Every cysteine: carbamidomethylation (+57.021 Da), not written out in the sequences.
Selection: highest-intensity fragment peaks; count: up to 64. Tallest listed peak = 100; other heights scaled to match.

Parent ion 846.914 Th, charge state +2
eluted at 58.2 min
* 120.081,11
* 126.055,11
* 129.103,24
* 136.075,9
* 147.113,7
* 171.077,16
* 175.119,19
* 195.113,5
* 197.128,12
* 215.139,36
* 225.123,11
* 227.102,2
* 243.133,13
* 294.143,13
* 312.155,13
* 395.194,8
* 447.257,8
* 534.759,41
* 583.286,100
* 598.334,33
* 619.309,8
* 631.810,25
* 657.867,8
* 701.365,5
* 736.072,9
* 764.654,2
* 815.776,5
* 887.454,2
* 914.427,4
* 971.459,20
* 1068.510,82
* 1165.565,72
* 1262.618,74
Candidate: ELSTPPPGSNDLYFR [99%]
Modifications: none; Calculated monoisotopic mass: 1691.8155 Da; Explained intensity: 80%; Bonds covered: 8 of 14; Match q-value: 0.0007; Measured neutral mass: 1691.813 Da
Peak labels: {"y1": 175.119, "y4": 598.334, "y7": 914.427, "y8": 971.459, "y9": 1068.510, "y9++": 534.759, "y10": 1165.565, "y10++": 583.286, "y11": 1262.618, "y11++": 631.810, "b2": 243.133, "b2-H2O": 225.123, "b3-H2O": 312.155, "a2": 215.139, "int(PP)": 195.113, "imm F": 120.081, "imm Y": 136.075}

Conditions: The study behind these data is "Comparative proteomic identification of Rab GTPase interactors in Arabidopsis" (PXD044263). Source organism: Arabidopsis thaliana. Sample details: strain: Col-0; material: roots; treatment: naphthyl acetic acid; dose: 5 µM; time: 3 days after treatment (17 days growth); medium: 0.3x Murashige and Skoog, 1% sucrose, liquid; extract: anti-GFP co-immunoprecipitation of crosslinked microsomes. The protease here was trypsin. The spectra were recorded on Q Exactive.